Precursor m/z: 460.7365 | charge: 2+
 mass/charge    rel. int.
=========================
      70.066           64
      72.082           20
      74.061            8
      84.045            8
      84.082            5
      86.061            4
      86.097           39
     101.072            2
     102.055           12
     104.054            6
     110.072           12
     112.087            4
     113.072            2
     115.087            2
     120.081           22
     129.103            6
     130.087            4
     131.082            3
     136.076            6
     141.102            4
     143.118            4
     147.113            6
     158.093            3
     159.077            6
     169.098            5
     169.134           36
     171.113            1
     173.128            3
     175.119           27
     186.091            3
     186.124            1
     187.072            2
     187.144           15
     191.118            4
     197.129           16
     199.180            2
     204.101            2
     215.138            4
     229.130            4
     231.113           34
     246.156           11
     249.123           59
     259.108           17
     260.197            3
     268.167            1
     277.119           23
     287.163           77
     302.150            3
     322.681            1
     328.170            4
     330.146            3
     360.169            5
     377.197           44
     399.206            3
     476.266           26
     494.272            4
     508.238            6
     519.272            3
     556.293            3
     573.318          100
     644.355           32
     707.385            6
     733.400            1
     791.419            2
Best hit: EFAPVMAR (firm, 99%)
PTMs: none; Formula: C41H65N11O11S; Backbone bonds with an ion: 7 of 7; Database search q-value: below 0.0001; Protein: 2-dehydro-3-deoxyphosphooctonate aldolase (kdsA, A1B1E4); Protein positions: 215-222; Order not shown by the fragments: none
Assignments:
175.119: y1 +R
246.156: y2 +A
377.197: y3 +M
476.266: y4 +V
573.318: y5 +P
287.163: y5^2
644.355: y6 +A
322.681: y6^2
791.419: y7 +F
277.119: b2 +EF
158.093: y1-NH3
229.130: y2-NH3
360.169: y3-NH3
556.293: y5-NH3
259.108: b2-H2O
330.146: b3-H2O
102.055: a1
249.123: a2
141.102: AP-CO internal
169.098: AP internal
169.134: PV-CO internal
197.129: PV internal
268.167: APV internal
328.170: PVM internal
399.206: APVM internal
70.066: Imm-P
72.082: Imm-V
84.045: Imm-E-H2O
104.054: Imm-M
112.087: Imm-R-NH3
120.081: Imm-F

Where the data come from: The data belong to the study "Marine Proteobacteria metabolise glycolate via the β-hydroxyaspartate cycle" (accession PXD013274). The sample was prepared from Paracoccus denitrificans PD1222. The study asks how marine Proteobacteria assimilate glyoxylate derived from glycolate, and proposes the β-hydroxyaspartate cycle. The proteome of Paracoccus denitrificans grown on glycolate was compared with growth on succinate, with four replicate cultures per carbon source. Recorded for this sample: strain: PD1222; material: cells; time: mid-exponential phase; extract: SDS lysate, tryptic peptides (SP3). Enzyme used for proteolysis: trypsin. The mass spectrometer used for acquisition was Q Exactive.